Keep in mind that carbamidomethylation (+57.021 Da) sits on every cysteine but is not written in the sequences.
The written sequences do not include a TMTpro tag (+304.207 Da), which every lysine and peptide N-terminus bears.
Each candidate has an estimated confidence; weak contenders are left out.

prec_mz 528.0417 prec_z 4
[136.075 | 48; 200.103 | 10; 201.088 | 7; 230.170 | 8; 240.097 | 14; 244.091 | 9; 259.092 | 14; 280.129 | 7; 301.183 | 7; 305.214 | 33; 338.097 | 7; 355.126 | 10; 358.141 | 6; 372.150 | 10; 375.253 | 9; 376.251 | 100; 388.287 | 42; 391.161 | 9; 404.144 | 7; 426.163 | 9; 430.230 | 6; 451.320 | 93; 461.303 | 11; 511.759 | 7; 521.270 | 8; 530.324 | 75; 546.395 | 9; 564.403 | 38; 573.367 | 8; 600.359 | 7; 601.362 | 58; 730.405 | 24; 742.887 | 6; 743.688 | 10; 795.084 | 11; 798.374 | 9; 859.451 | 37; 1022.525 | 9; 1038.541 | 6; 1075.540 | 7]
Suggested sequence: none found
Observed mass: 2108.138 Da

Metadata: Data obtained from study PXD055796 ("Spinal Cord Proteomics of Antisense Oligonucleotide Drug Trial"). The specimen is from Homo sapiens. Recorded for this sample: run type: fraction series; material: spinal cord tissue; extract: high-pH reversed-phase peptide fraction; fraction: 58. The digest was prepared with trypsin. Recorded with HCD fragmentation (instrument: Orbitrap Astral).